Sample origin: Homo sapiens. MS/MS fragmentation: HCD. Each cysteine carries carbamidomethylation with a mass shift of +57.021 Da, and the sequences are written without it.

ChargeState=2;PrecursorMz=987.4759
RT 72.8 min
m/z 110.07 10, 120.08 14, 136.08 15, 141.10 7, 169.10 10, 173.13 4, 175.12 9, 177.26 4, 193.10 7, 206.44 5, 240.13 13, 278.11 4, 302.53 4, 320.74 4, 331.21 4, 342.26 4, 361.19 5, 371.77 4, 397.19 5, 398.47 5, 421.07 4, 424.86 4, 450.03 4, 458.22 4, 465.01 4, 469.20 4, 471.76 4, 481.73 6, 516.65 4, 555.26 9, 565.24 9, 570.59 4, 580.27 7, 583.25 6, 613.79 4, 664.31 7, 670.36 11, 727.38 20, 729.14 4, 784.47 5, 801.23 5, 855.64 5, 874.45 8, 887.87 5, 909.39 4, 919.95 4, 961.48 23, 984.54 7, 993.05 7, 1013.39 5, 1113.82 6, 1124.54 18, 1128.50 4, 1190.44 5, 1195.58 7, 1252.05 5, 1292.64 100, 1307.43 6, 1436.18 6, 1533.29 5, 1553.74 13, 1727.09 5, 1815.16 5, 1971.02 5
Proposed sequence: VTGYGGFPAYSFGPGANVGR (secure)
Chemical formula: C91H128N24O26
Mass error: -3.0 ppm
Matched intensity: 55%
Backbone bonds with an ion: 10 of 19
Protein: Collagen alpha-1(XV) chain (COL15A1, P39059)
Location: 58-77
Neutral mass: 1972.937 Da
Explained peaks:
m/z 110.07 10 (unknown), 120.08 14 (imm F), 136.08 15 (imm Y), 141.10 7 (int(PA-CO)), 169.10 10 (int(PA)), 173.13 4 (a2), 175.12 9 (y1), 177.26 4 (unknown), 193.10 7 (unknown), 206.44 5 (unknown), 240.13 13 (b3-H2O), 278.11 4 (int(GYG)), 302.53 4 (unknown), 320.74 4 (unknown), 331.21 4 (y3), 342.26 4 (unknown), 361.19 5 (unknown), 371.77 4 (unknown), 397.19 5 (unknown), 398.47 5 (unknown), 421.07 4 (unknown), 424.86 4 (unknown), 450.03 4 (unknown), 458.22 4 (unknown), 465.01 4 (unknown), 469.20 4 (unknown), 471.76 4 (unknown), 481.73 6 (unknown), 516.65 4 (unknown), 555.26 9 (unknown), 565.24 9 (unknown), 570.59 4 (unknown), 580.27 7 (unknown), 583.25 6 (unknown), 613.79 4 (unknown), 664.31 7 (b7-H2O), 670.36 11 (y7), 727.38 20 (y8), 729.14 4 (unknown), 784.47 5 (unknown), 801.23 5 (unknown), 855.64 5 (unknown), 874.45 8 (y9), 887.87 5 (unknown), 909.39 4 (unknown), 919.95 4 (unknown), 961.48 23 (y10), 984.54 7 (unknown), 993.05 7 (unknown), 1013.39 5 (unknown), 1113.82 6 (unknown), 1124.54 18 (y11), 1128.50 4 (unknown), 1190.44 5 (unknown), 1195.58 7 (y12), 1252.05 5 (unknown), 1292.64 100 (y13), 1307.43 6 (unknown), 1436.18 6 (unknown), 1533.29 5 (unknown), 1553.74 13 (y16), 1727.09 5 (unknown), 1815.16 5 (unknown), 1971.02 5 (unknown)